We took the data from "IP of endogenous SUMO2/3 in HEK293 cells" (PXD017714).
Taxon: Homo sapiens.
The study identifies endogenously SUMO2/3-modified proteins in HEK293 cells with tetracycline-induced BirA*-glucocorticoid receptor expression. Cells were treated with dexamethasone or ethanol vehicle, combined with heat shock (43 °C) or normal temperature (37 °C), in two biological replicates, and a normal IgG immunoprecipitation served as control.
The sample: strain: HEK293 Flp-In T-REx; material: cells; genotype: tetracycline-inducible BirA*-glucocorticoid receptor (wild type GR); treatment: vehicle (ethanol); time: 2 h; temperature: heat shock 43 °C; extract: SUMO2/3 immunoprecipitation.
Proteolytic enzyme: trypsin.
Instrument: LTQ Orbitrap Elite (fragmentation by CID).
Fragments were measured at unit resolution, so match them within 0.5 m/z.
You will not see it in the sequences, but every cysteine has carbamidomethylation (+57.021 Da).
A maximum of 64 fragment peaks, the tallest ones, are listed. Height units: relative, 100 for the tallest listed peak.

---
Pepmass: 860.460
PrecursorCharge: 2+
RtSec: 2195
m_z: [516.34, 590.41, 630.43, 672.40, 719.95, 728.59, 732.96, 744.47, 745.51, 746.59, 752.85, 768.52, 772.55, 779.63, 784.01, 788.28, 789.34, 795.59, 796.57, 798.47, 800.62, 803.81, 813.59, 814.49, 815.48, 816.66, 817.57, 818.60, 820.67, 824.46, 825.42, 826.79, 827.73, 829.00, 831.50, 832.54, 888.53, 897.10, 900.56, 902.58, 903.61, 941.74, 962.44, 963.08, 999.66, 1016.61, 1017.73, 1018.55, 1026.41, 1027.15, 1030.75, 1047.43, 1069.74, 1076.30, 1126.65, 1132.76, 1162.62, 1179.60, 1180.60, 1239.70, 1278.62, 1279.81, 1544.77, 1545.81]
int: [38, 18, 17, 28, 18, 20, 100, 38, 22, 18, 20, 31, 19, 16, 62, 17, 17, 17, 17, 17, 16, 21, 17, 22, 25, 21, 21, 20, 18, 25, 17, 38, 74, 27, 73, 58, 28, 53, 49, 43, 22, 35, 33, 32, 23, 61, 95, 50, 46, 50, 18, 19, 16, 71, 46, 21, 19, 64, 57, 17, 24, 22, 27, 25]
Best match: SPAPGALGQSPLQPFPR
Probability correct: 0.90
Other contenders: none
Modified residues: none
Molecular formula: C78H122N22O22
Monoisotopic mass: 1718.9104 Da
Share of listed intensity explained: 14%
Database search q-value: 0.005
Observed mass: 1718.905 Da
Residues the ladder does not order: S1-P2, P4-A6, S10-Q13, P14-R17
Peak labels:
y4	516.34
y14++	732.96
y15++	768.52
b9	779.63
y8	941.74
y9	1069.74
y10	1126.65
y11	1239.70